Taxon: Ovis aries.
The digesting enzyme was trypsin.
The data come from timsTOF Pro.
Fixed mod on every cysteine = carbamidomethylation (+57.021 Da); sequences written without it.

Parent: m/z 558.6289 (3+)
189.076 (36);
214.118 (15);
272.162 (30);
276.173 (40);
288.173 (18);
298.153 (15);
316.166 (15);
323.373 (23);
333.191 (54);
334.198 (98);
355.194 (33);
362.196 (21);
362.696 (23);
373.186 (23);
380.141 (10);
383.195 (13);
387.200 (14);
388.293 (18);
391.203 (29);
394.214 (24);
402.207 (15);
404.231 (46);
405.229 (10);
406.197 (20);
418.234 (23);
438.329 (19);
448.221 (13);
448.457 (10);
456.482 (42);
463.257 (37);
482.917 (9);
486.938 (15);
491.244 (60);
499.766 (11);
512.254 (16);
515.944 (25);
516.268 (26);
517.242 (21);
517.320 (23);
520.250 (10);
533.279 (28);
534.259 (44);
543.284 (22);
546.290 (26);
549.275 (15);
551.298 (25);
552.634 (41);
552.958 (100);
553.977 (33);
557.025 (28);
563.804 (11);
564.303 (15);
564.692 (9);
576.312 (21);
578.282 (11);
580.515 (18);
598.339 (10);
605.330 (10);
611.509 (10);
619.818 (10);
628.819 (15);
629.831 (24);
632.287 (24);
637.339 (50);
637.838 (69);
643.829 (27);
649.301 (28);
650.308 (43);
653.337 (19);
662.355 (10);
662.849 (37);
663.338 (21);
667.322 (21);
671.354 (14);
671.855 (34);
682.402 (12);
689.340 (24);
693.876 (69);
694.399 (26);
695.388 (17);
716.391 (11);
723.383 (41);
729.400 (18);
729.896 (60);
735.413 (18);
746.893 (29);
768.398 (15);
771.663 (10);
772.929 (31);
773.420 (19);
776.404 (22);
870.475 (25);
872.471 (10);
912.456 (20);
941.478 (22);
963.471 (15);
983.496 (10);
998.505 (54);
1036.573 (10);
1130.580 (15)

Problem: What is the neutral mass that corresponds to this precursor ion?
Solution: Result 1672.865 Da; calc: (m/z − 1.00728) × 3.

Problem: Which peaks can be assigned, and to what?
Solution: [(272.162, "SAI internal"), (316.166, "y2-17"), (333.191, "y2"), (362.196, "y5^2"), (383.195, "b4-18"), (404.231, "FKQ internal"), (448.221, "y3"), (491.244, "y7-17^2"), (499.766, "y7^2"), (551.298, "FKQF internal"), (552.634, "precursor-18^3"), (552.958, "precursor-17^3"), (563.804, "y8^2"), (564.303, "y8^2 isotope"), (576.312, "y4"), (605.330, "b10-17^2"), (628.819, "y9-17^2"), (637.339, "y9^2"), (637.838, "y9^2 isotope"), (671.354, "b11^2"), (693.876, "y10^2"), (723.383, "y5"), (729.400, "y11^2"), (772.929, "y12^2"), (998.505, "y7")]

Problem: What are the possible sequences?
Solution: ESAIFKQFFKDWK
Certainty: 0.99

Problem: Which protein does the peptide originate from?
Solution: Capping actin protein, gelsolin like (CAPG, A0AC11ECV7), residues 382 to 394 (other genes whose proteins hold it: 1).